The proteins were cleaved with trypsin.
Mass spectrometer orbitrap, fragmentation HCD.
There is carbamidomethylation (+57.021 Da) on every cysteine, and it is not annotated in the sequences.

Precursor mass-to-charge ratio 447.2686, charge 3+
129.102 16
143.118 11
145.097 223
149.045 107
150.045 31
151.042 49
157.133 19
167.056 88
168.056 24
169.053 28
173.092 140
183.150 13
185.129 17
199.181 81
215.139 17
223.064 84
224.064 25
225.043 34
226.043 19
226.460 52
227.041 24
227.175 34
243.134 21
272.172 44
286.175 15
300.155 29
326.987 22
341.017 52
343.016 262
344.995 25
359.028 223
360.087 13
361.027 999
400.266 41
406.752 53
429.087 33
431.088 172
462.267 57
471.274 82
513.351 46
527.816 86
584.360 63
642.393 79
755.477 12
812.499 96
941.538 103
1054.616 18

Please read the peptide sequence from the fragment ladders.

Precursor: m/z 447.2686; charge: 3+; neutral mass: 1338.784 Da.

y series, reading in from the C-terminus, initial value water plus a proton (19.018):
y2 272.172: +253.154 = perhaps P + R (order unknown)
y3 400.266: +128.094 = K
y4 513.351: +113.085 = L/I
y5 642.393: +129.042 = E
y6 755.477: +113.084 = L/I
y7 812.499: +57.022 = G
y8 941.538: +129.039 = E
y9 1054.616: +113.078 = L/I
Intact peptide (MH+) less the final y ion: 285.18 = an unresolved gap

b series, read from the N-terminus, beginning at a proton (1.007):
b2 173.092: +172.085 = perhaps A + T (order unknown)
b3 286.175: +113.083 = L/I

The steps fix (172.085 Da)LLEGLELK(253.154 Da), where a mass stands for residues that they leave open. Each L may be isoleucine.

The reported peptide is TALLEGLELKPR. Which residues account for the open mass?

TA weighs 172.085, for the gap of 172.085.
PR weighs 253.154, for the gap of 253.154.
Calculated mass 1338.787 Da; observed 1338.784 Da.

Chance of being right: 99%
Assigned peaks:
a2: 145.097
b2: 173.092
y2: 272.172
b3: 286.175
int LEG: 300.155
y3: 400.266
y7++: 406.752
y8-H2O++: 462.267
y8++: 471.274
y4: 513.351
y9++: 527.816
y10++: 584.360
y5: 642.393
y6: 755.477
y7: 812.499
y8: 941.538
y9: 1054.616